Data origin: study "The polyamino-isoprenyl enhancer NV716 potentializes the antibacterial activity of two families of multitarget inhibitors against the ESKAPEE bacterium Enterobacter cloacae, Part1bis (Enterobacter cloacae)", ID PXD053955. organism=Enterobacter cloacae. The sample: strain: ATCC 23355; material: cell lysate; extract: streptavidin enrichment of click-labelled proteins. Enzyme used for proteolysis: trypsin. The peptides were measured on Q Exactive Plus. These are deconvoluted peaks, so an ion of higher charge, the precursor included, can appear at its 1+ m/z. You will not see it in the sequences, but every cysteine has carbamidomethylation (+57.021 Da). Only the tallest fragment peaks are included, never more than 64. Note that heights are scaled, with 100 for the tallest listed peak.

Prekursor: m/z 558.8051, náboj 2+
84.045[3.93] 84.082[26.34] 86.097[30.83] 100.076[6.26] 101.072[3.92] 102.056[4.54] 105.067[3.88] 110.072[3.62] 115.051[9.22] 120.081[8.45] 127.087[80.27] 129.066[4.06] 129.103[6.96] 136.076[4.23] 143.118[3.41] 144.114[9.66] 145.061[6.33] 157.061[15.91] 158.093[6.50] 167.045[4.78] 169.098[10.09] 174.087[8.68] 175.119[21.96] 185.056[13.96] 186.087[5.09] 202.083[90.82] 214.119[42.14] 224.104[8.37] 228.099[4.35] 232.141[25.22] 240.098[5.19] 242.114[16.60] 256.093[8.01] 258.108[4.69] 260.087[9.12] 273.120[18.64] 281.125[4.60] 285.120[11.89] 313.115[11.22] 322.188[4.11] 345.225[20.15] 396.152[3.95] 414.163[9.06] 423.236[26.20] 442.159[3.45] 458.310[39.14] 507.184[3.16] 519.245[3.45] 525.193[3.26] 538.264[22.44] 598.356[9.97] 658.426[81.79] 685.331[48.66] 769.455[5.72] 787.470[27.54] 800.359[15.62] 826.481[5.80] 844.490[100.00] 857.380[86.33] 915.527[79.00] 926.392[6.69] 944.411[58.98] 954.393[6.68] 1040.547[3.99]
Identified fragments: {"y1 +R": 175.119, "y2 +G": 232.141, "y3 +L": 345.225, "y4 +L": 458.310, "y6 +TV": 658.426, "y7 +E": 787.470, "y8 +G": 844.490, "y9 +A": 915.527, "b2 +SN": 202.083, "b3 +A": 273.120, "y1-NH3": 158.093, "y7-H2O": 769.455, "y8-H2O": 826.481, "b2-NH3": 185.056, "b3-NH3": 256.093, "b4-NH3": 313.115, "b5-NH3": 442.159, "a2": 174.087, "internal AG-CO": 101.072, "internal AG": 129.066, "internal NA": 186.087, "internal AGE-H2O": 240.098, "internal AGE": 258.108, "immonium E-H2O": 84.045, "immonium L/I": 86.097, "immonium E": 102.056}
Putative peptide: SNAGETVLLGR [almost certain, 99%]
Mods: none | Theoretical neutral mass: 1115.5935 Da | Precursor error: +1.9 ppm | Share of listed intensity explained: 51% | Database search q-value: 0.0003 | Precursor neutral mass: 1115.596 Da